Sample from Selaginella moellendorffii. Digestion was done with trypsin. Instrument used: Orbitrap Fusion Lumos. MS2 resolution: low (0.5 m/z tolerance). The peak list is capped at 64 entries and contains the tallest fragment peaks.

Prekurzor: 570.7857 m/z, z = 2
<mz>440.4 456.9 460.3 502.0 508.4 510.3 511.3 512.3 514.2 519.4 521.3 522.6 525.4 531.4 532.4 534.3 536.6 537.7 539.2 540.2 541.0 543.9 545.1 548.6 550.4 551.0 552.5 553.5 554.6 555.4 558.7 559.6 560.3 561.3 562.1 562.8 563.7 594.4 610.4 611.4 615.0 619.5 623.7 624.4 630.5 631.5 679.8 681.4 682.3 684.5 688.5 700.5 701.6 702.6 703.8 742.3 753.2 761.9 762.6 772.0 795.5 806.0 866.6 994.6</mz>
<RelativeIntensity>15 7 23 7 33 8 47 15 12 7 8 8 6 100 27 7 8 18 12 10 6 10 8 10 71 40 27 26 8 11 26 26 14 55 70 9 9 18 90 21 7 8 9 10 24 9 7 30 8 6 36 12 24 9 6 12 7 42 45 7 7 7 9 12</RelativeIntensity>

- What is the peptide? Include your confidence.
  [Gln->pyro-Glu]-QEAQAVANAQK (near certain)

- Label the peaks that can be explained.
  460.3 is y(4), 531.4 is y(5), 630.5 is y(6), 701.6 is y(7), 440.4 is b(4), 511.3 is b(5), 610.4 is b(6), 681.4 is b(7), 795.5 is b(8), 866.6 is b(9), 994.6 is b(10), 684.5 is y(7)-NH3, 562.1 is parent-H2O²⁺, 512.3 is b(5) 13C, 532.4 is y(5) 13C, 611.4 is b(6) 13C, 631.5 is y(6) 13C, 682.3 is b(7) 13C, 702.6 is y(7) 13C

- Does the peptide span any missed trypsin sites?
  Missed cleavages: none.

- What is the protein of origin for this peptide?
  DNA 3'-5' helicase (SELMODRAFT_440582, D8RCR5), residues 406 to 416.

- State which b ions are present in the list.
  b4, b5, b6, b7, b8, b9 and b10.